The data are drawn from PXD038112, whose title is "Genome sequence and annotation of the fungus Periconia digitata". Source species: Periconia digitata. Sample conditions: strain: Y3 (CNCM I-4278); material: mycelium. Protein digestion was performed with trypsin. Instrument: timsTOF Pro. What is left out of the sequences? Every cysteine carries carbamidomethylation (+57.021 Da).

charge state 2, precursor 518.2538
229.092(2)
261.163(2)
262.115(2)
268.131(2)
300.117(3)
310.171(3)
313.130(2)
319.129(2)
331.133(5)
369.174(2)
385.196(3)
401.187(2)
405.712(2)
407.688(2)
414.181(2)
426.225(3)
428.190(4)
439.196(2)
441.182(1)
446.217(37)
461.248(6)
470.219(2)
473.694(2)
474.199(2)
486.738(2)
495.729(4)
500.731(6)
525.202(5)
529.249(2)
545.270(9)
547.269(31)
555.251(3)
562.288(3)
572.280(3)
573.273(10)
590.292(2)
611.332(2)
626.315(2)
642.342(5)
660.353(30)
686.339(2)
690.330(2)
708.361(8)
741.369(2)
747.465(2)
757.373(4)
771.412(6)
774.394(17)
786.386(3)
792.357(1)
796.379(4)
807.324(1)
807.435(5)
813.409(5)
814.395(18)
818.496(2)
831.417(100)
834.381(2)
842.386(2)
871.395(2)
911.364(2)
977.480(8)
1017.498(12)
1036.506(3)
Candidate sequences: {"GFGNLTPDSK": 0.99}
PTMs: none
Formula: C45H70N12O16
Precursor mass error: -9.9 ppm
Cleavages seen: 5 of 9
Source protein: Altered inheritance of mitochondria protein 21 (PDIGIT_LOCUS13739, A0A9W4USB4)
Residues: 149-158
Residues the ladder does not order: G1-F2, P7-K10
Assigned peaks: 262.12 -> b3+; 300.12 -> internal PDS; 446.22 -> y4+; 547.27 -> y5+; 572.28 -> b6-H2O+; 590.29 -> b6+; 642.34 -> y6-H2O+; 660.35 -> y6+; 757.37 -> y7-NH3+; 774.39 -> y7+; 813.41 -> y8-H2O+; 814.40 -> y8-NH3+; 831.42 -> y8+; 871.40 -> b9-H2O+